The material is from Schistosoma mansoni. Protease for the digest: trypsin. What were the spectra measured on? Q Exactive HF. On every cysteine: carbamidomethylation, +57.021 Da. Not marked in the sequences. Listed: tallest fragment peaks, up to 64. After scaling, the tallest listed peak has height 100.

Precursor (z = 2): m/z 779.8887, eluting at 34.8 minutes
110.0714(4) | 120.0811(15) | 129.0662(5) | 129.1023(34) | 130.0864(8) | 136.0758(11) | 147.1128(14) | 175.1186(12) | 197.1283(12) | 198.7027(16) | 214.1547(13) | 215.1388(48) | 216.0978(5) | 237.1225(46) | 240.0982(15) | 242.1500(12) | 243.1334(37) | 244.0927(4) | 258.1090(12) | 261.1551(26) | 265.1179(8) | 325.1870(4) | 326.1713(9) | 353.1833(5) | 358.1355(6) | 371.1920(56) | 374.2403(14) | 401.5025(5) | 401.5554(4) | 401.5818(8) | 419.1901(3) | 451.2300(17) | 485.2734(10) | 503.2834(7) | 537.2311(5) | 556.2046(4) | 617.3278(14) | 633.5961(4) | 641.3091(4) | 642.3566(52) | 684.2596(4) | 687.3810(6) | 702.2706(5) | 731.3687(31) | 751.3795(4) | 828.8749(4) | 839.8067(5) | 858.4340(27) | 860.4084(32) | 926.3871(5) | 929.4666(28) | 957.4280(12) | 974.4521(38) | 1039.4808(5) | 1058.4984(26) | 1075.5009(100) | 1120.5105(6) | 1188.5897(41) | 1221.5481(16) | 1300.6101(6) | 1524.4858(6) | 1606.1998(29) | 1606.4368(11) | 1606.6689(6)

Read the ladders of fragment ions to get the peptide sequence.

From precursor m/z 779.8887 and charge 2+, the neutral mass comes to 1557.763 Da.

y ions: C-terminus first, starting mass water plus a proton (19.018):
y1 147.1128: +128.0950 = K
y2 261.1551: +114.0423 = N
y3 374.2403: +113.0852 = L/I
y4 503.2834: +129.0431 = E
y5 617.3278: +114.0444 = N
y6 731.3687: +114.0409 = N
y7 860.4084: +129.0397 = E
y8 974.4521: +114.0437 = N
y9 1075.5009: +101.0488 = T
y10 1188.5897: +113.0888 = L/I
From the last y ion to the whole peptide (MH+): 370.18 = a gap, not read here

b series, reading in from the N-terminus, initial value a proton (1.007):
b2 243.1334: +242.1261 = a gap (could be E + L/I, or K + N, in either order)
b3 371.1920: +128.0586 = Q

What the steps support is {242.1261}QLTNENNELNK; they leave the rest open. L is written for L/I.

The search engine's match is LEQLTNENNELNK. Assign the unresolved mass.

- LE: calculated 242.127, observed 242.1261
The whole peptide comes to 1557.763 Da, against 1557.763 measured.

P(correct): 99%
Assignments:
ion	m/z
y1-H2O	129.10
y1-NH3	130.09
y1	147.11
internal QL-CO	214.15
a2	215.14
internal TN	216.10
internal EQ-H2O	240.10
internal QL	242.15
b2	243.13
internal NE	244.09
internal EQ	258.11
y2	261.16
b3-H2O	353.18
internal NEN	358.14
b3	371.19
y3	374.24
y4-H2O	485.27
y4	503.28
y5	617.33
y6	731.37
y7	860.41
y8-NH3	957.43
y8	974.45
b9-NH3	1039.48
y9	1075.50
y10	1188.59